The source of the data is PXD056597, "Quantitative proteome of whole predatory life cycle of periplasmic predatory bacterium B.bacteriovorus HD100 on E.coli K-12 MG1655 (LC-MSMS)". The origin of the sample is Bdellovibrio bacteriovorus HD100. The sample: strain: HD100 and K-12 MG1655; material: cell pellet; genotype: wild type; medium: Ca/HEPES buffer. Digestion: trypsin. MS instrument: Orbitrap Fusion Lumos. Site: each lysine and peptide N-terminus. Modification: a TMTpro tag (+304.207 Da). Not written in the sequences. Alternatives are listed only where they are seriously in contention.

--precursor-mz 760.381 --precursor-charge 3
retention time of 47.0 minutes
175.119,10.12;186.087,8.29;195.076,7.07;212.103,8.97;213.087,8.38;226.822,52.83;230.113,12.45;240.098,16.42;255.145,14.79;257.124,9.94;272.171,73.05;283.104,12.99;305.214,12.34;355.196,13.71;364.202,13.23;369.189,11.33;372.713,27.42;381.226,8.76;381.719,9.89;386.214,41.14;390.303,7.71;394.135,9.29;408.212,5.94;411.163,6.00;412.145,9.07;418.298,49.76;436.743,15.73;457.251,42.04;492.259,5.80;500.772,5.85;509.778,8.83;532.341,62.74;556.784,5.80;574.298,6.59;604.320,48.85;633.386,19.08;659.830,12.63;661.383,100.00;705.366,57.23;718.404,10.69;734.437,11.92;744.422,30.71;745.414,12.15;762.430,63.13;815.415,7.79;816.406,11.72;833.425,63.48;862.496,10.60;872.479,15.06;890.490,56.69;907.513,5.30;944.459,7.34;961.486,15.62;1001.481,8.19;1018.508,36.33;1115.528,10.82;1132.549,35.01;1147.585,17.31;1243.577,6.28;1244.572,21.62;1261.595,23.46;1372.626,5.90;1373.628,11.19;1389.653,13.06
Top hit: LNETQQENGQQTFANPR
Estimated confidence: almost certain, 99%
Modified residues: only the fixed ones; Chemical formula: C89[13C]7H152N28[15N]2O34; Monoisotopic mass: 2278.1263 Da; Intensity explained: 78%; Measured neutral mass: 2278.121 Da; Stretches of unproven order: none
Explained peaks: 175.12 is y1, 186.09 is int(GQ), 212.10 is int(NP), 230.11 is int(TQ), 255.15 is y2-NH3, 257.12 is int(QQ), 272.17 is y2, 305.21 is tag ion, 369.19 is y3-NH3, 386.21 is y3, 390.30 is a1, 408.21 is y7-H2O²⁺, 418.30 is b1, 457.25 is y4, 532.34 is b2, 604.32 is y5, 633.39 is a3, 661.38 is b3, 705.37 is y6, 734.44 is a4, 744.42 is b4-H2O, 762.43 is b4, 815.42 is y7-H2O, 816.41 is y7-NH3, 833.43 is y7, 862.50 is a5, 872.48 is b5-H2O, 890.49 is b5, 944.46 is y8-NH3, 961.49 is y8, 1001.48 is y9-NH3, 1018.51 is y9, 1115.53 is y10-NH3, 1132.55 is y10, 1147.59 is b7, 1243.58 is y11-H2O, 1244.57 is y11-NH3, 1261.60 is y11, 1372.63 is y12-NH3, 1389.65 is y12